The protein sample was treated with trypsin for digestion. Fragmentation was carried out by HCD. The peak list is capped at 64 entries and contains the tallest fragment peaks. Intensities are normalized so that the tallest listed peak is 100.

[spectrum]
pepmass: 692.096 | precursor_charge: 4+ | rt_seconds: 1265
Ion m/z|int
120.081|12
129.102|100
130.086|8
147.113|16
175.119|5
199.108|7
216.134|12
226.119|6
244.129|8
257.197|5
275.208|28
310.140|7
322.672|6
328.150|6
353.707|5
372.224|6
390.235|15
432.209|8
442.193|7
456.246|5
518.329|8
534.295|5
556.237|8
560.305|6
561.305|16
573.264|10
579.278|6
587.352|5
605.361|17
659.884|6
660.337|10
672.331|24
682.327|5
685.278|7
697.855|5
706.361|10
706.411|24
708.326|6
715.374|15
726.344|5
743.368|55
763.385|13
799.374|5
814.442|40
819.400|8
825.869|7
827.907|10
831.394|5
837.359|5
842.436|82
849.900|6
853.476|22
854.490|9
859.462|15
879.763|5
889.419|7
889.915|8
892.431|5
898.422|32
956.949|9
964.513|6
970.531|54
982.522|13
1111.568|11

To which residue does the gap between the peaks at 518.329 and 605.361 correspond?
The interval measures 87.032 and matches serine (S), residue mass 87.032.

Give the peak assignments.
ion	m/z
y1 +K	147.113
y2 +K	275.208
y3 +D	390.235
y4 +K	518.329
y5 +S	605.361
y6 +T	706.411
y6(2+)	353.707
y7 +F	853.476
y8 +E	982.522
y9 +E	1111.568
y13(2+)	799.374
y14(2+) +T	849.900
y15(2+) +P	898.422
b5	573.264
b6 +V	672.331
b7 +A	743.368
b8 +V	842.436
b9 +K	970.531
b10(2+) +P	534.295
b13(2+) +TEN	706.361
b14(2+) +N	763.385
b15(2+) +E	827.907
b16(2+) +E	892.431
b17(2+) +E	956.949
y1-H2O	129.102
y1-NH3	130.086
y2-H2O	257.197
y3-H2O	372.224
y5-H2O	587.352
y8-H2O	964.513
y15-H2O(2+)	889.419
y15-NH3(2+)	889.915
b5-NH3	556.237
b7-NH3	726.344
b13-NH3(2+)	697.855
b15-NH3(2+)	819.400
a7	715.374
a8	814.442
internal PT	199.108
internal SK	216.134
internal KD	244.129
internal PTE-H2O	310.140
internal PTE	328.150
internal TSKD	432.209
internal PTEN	442.193
internal KPTE	456.246
internal PTENNE	685.278
Imm-F	120.081

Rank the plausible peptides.
1. ADRETVAVKPTENNEEEFTSKDKK | very high

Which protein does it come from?
Eukaryotic translation initiation factor 5B (EIF5B, O60841), residues 74 to 97.

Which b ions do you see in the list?
b5, b6, b7, b8, b9, b10, b13, b14, b15, b16 and b17.

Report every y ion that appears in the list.
y1, y2, y3, y4, y5, y6, y7, y8, y9, y13, y14 and y15.

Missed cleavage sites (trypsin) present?
3, namely after R3, K21 and K23.